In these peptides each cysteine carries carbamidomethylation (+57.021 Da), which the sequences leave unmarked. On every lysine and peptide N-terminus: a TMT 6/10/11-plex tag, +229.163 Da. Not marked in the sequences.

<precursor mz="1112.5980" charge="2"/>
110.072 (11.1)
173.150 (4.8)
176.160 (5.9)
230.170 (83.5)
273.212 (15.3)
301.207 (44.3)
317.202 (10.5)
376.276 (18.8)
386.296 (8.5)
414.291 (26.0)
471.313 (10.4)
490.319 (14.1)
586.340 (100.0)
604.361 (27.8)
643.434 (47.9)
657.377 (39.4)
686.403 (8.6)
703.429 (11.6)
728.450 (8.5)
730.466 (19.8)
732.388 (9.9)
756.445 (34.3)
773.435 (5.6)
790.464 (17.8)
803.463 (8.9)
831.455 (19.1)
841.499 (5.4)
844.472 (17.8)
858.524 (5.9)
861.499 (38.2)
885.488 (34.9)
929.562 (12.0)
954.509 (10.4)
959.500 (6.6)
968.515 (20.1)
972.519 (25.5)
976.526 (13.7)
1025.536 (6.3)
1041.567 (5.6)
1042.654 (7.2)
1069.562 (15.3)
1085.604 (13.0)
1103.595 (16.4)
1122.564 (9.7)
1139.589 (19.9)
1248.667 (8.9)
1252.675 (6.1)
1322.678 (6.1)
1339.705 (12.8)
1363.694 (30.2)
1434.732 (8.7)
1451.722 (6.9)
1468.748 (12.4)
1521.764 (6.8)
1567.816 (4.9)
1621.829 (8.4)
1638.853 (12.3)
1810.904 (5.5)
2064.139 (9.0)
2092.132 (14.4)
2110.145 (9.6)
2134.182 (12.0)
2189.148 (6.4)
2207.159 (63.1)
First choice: ALGDAVESIYDASVNKN
Estimated confidence: confident, 99%
Lower-ranked matches: nothing close
PTMs: only the fixed ones | Chemical formula: C91[13C]8H160N22[15N]2O33 | Calculated monoisotopic mass: 2223.1789 Da | Share of listed intensity explained: 71% | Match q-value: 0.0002 | Protein match: Fructose-bisphosphate aldolase class 1 (fda, P67472) | Residues: 280-296 | Order not fixed by the main ion series: none
Peak identities: 230.170: cleaved tag, 273.212: a1, 301.207: b1, 386.296: a2, 414.291: b2, 471.313: b3, 490.319: y2, 586.340: b4, 604.361: y3, 657.377: b5, 686.403: y4-17, 703.429: y4, 728.450: a6, 756.445: b6, 773.435: y5-17, 790.464: y5, 844.472: y6-17, 861.499: y6, 885.488: b7, 954.509: b8-18, 959.500: y7-17, 972.519: b8, 976.526: y7, 1085.604: b9, 1103.595: precursor-18^2, 1122.564: y8-17, 1139.589: y8, 1248.667: b10, 1252.675: y9, 1322.678: y10-17, 1339.705: y10, 1363.694: b11, 1434.732: b12, 1451.722: y11-17, 1468.748: y11, 1521.764: b13, 1567.816: y12, 1621.829: y13-17, 1638.853: y13, 1810.904: y15, 2064.139: a16, 2092.132: b16

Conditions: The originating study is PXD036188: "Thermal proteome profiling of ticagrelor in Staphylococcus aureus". The biological source of the sample is Staphylococcus aureus. Sample conditions: tmt mix: ticagrelor doses and temperatures (2D thermal proteome profiling). Enzyme: trypsin. Acquisition was done on Q Exactive.